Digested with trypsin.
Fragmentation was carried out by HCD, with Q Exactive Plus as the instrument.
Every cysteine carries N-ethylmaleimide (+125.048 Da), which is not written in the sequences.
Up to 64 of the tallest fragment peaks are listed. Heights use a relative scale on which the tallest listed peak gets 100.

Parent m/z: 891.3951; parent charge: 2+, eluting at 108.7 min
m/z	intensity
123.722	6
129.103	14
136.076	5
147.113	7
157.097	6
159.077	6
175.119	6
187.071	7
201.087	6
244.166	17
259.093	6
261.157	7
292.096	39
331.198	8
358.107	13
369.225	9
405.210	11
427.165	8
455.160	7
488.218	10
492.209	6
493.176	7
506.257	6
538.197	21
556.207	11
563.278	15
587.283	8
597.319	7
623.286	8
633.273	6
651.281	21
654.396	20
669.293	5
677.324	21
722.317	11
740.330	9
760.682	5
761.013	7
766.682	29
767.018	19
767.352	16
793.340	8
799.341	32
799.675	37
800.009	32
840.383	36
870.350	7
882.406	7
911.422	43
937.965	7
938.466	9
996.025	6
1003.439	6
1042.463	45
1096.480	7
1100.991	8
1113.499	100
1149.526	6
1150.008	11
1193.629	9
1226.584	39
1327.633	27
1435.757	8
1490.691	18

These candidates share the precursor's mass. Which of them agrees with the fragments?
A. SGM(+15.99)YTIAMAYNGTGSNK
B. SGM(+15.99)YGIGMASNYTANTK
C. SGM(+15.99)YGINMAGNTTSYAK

Option A, SGM(+15.99)YTIAMAYNGTGSNK. Matched b and y ions: 18 for A, 5 for B and 6 for C.

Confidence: near certain, 99%
Peak labels:
y1	147.113
y2	261.157
y4	405.210
y5	506.257
y6	563.278
y7	677.324
y8	840.383
y9	911.422
y10	1042.463
y11	1113.499
y12	1226.584
y13	1327.633
y14	1490.691
b3	292.096
b4	455.160
b5	556.207
b6	669.293
b7	740.330
y1-H2O	129.103
y11-NH3	1096.480
b5-CH4SO	492.209
b5-H2O	538.197
b6-H2O	651.281
b7-H2O	722.317
a4	427.165
int GT	159.077
immonium Y	136.076